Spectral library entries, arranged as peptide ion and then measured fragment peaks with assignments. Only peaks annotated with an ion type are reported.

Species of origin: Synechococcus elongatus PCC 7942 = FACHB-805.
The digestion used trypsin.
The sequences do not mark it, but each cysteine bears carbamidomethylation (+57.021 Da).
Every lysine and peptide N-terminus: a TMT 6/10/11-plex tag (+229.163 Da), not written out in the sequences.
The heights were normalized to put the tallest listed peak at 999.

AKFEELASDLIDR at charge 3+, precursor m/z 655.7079
112.087 = 77 <immonium R-17>
120.081 = 96 <immonium F>
158.093 = 100 <y1-17>
159.077 = 29 <int. AS>
175.119 = 999 <y1>
201.123 = 40 <int. DL-28>
229.119 = 39 <int. DL>
230.170 = 599 <intact tag>
273.120 = 96 <y2-17>
273.212 = 69 <a1>
290.146 = 50 <y2>
301.207 = 89 <b1>
316.150 = 45 <int. SDL>
329.736 = 47 <b2^2+>
386.203 = 32 <y3-17>
387.188 = 29 <int. LASD>
403.231 = 29 <y3>
467.792 = 219 <b4^2+>
516.315 = 431 <y4>
532.313 = 394 <b5^2+>
588.855 = 207 <b6^2+>
624.375 = 137 <b7^2+>
631.340 = 39 <y5>
649.702 = 66 <precursor-18^3+>
658.885 = 37 <b8-18^2+>
667.890 = 66 <b8^2+>
716.398 = 63 <b9-18^2+>
718.373 = 92 <y6>
725.403 = 818 <b9^2+>
781.944 = 79 <b10^2+>
789.410 = 145 <y7>
832.955 = 55 <y12^2+>
895.998 = 74 <b12^2+>
902.494 = 95 <y8>
1031.538 = 97 <y9>
1063.615 = 39 <b5>
1160.575 = 51 <y10>
1307.652 = 70 <y11>
Estimated probability: 0.99

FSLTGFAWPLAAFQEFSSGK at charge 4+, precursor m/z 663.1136
120.081 = 999 <immonium F>
159.092 = 735 <immonium W>
230.170 = 502 <intact tag>
276.134 = 73 <int. GFA>
282.181 = 209 <int. PLA>
353.218 = 94 <int. PLAA>
376.276 = 293 <y1>
433.297 = 219 <y2>
464.271 = 87 <b2>
500.286 = 57 <int. PLAAF>
520.330 = 270 <y3>
577.356 = 82 <b3>
607.361 = 252 <y4>
678.402 = 52 <b4>
735.424 = 255 <b5>
754.430 = 104 <y5>
854.498 = 107 <a6>
882.493 = 248 <b6>
925.537 = 53 <a7>
953.530 = 300 <b7>
1139.609 = 78 <b8>
Estimated probability: 0.99

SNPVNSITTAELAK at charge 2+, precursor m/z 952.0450
230.170 = 999 <intact tag>
317.202 = 339 <b1>
376.276 = 370 <y1>
398.204 = 78 <int. PVNS>
403.251 = 218 <a2>
413.235 = 64 <b2-18>
431.245 = 736 <b2>
447.313 = 317 <y2>
528.298 = 123 <b3>
560.396 = 238 <y3>
599.373 = 206 <a4>
627.367 = 181 <b4>
689.440 = 135 <y4>
741.409 = 248 <b5>
760.478 = 146 <y5>
800.450 = 71 <a6>
810.432 = 68 <b6-18>
828.441 = 184 <b6>
861.526 = 93 <y6>
941.525 = 178 <b7>
943.544 = 145 <precursor-17^2+>
944.038 = 227 <precursor-17^2+ 13C>
962.573 = 299 <y7>
1075.660 = 85 <y8>
1162.688 = 85 <y9>
1276.732 = 126 <y10>
1277.734 = 170 <y10 13C>
1343.706 = 84 <b11>
Estimated probability: 0.99